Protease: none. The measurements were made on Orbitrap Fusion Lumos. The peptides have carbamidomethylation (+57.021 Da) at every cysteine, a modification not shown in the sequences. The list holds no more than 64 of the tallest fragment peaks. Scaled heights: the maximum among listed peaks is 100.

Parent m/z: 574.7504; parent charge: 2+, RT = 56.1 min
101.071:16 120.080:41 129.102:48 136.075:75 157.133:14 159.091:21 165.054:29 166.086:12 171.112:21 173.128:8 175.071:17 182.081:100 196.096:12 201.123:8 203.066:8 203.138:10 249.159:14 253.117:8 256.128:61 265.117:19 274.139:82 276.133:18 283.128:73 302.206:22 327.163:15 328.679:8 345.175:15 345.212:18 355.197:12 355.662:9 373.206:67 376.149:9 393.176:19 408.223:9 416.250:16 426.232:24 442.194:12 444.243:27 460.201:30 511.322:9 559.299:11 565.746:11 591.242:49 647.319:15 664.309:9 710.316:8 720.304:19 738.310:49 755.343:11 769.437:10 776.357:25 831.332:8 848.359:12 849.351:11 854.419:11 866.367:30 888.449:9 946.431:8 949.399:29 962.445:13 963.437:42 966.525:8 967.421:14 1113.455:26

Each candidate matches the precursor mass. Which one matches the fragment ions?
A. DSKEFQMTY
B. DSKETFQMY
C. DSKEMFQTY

The peptide is DSKEMFQTY (C).

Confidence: 99%
Assignments:
182.081  y1
283.128  y2
946.431  y7
203.066  b2
460.201  b4
591.242  b5
738.310  b6
866.367  b7
967.421  b8
265.117  y2-H2O
393.176  y3-H2O
442.194  b4-H2O
720.304  b6-H2O
848.359  b7-H2O
949.399  b8-H2O
175.071  a2
710.316  a6
565.746  precursor-H2O++
276.133  internal-FQ
327.163  internal-SKE-H2O
345.175  internal-SKE
101.071  Imm-Q
120.080  Imm-F
136.075  Imm-Y